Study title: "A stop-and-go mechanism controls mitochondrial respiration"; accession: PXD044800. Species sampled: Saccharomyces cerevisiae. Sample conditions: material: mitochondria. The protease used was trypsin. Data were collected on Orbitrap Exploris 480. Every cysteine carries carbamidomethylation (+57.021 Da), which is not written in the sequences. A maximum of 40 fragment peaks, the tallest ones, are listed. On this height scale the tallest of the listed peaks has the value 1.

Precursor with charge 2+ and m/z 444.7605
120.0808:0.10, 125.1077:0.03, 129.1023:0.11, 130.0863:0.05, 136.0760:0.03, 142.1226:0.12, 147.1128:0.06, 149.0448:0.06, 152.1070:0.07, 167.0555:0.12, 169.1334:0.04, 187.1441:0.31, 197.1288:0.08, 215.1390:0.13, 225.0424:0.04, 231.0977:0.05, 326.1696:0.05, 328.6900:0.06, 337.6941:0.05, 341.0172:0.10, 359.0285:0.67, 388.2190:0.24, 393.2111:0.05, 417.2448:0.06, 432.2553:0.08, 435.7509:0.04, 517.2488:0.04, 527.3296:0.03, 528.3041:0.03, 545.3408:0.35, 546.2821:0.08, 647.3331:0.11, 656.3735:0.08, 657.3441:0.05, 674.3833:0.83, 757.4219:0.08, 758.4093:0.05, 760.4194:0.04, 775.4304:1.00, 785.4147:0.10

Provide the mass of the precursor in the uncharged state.
The m/z less the proton mass (1.00728), all multiplied by 2, is 887.506 Da.

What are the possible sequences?
- LTEIREK (prob. 0.99)

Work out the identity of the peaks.
775.43 is y6, 674.38 is y5, 545.34 is y4, 187.14 is a2, 388.22 is y6 2+, 215.14 is b2, 129.10 is y1-H2O, 656.37 is y5-H2O, 757.42 is y6-H2O, 197.13 is b2-H2O, 432.26 is y3, 328.69 is y5-H2O 2+, 147.11 is y1, 231.10 is internal-TE, 758.41 is y6-NH3, 130.09 is y1-NH3, 337.69 is y5 2+, 326.17 is b3-H2O, 435.75 is precursor-H2O 2+, 527.33 is y4-H2O

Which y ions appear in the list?
y1, y3, y4, y5 and y6.

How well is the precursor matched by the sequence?
Calc. m/z 444.7611, error -1.3 ppm.